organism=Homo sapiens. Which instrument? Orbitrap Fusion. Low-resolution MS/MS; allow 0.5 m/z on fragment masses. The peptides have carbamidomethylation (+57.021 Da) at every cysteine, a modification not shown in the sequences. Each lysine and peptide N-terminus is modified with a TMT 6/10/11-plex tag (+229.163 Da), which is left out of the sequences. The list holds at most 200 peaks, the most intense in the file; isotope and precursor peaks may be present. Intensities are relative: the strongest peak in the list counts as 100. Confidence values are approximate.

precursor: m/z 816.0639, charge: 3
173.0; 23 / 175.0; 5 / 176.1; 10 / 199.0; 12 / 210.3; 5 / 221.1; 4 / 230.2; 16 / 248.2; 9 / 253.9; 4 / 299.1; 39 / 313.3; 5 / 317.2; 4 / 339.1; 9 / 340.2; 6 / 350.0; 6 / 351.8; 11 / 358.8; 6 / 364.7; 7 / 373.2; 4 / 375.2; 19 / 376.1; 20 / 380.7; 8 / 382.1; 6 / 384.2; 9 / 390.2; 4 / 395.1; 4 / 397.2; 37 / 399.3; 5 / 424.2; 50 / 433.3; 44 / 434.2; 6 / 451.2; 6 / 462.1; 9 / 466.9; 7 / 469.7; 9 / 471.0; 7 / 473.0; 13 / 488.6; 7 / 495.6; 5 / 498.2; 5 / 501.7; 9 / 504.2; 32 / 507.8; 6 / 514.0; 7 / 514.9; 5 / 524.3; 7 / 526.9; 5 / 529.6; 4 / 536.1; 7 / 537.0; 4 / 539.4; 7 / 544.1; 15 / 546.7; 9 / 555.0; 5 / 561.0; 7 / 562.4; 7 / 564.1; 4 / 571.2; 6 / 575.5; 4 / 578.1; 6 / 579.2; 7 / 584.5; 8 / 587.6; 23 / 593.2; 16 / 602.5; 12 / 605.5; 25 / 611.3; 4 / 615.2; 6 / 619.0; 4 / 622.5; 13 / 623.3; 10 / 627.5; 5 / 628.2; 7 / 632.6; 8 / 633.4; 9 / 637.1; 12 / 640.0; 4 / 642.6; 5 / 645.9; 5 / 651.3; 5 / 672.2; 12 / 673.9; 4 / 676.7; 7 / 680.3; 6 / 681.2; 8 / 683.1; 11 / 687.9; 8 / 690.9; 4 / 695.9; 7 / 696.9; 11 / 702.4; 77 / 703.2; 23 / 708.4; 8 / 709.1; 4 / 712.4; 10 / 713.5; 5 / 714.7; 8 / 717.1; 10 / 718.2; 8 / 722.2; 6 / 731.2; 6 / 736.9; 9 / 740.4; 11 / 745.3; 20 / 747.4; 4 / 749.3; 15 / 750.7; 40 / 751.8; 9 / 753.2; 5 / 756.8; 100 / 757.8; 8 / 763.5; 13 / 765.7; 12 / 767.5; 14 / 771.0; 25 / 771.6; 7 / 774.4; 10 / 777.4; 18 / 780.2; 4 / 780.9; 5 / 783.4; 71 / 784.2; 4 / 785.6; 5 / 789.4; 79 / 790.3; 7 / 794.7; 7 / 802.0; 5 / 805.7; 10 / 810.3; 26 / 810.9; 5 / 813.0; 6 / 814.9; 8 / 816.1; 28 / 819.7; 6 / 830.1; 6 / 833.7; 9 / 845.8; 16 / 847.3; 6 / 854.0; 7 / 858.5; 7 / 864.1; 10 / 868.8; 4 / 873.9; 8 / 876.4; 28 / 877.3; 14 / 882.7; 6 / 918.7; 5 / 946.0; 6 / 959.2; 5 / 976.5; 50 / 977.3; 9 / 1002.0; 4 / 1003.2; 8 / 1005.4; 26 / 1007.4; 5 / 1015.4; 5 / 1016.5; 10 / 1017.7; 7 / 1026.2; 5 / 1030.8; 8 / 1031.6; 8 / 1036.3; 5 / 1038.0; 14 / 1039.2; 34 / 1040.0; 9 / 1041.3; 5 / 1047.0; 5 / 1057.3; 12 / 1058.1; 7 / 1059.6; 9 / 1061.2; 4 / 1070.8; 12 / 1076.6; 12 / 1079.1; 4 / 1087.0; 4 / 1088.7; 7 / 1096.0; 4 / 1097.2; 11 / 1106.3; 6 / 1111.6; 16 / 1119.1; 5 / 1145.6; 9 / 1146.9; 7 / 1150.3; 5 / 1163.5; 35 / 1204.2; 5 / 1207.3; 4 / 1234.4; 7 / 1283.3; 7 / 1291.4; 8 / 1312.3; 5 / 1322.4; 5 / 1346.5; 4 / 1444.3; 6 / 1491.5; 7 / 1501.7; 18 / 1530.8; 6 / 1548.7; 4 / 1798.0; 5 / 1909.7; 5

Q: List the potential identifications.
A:
  S[+79.9663]PQRS[+79.9663]PLQSAESSPTAGK [98%]

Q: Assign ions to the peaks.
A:
  351.8 y5++
  376.1 y1
  397.2 b1
  424.2 b5-H3PO4++
  433.3 y2
  434.2 y2 13C
  473.0 b5++ or b6-H3PO4++
  504.2 y3
  593.2 b8-H3PO4++
  605.5 y4
  672.2 b10-H3PO4++
  680.3 b4-H3PO4
  702.4 y5
  703.2 y5 13C
  712.4 b10-H2O++
  736.9 b11-H3PO4++
  783.4 precursor-H3PO4+++
  789.4 y6
  790.3 y6 13C
  810.3 precursor-H2O+++
  847.3 b5-H3PO4
  876.4 y7
  877.3 y7 13C
  976.5 y17-H3PO4++ or y16++
  1005.4 y8
  1007.4 b16++
  1076.6 y9
  1163.5 y10
  1291.4 y11
  1501.7 y13

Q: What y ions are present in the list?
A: y1, y2, y3, y4, y5, y6, y7, y8, y9, y10, y11 and y13.

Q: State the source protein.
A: Testis-expressed protein 2 (TEX2, Q8IWB9), residues 790 to 807.

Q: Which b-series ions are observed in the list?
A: b1 and b16.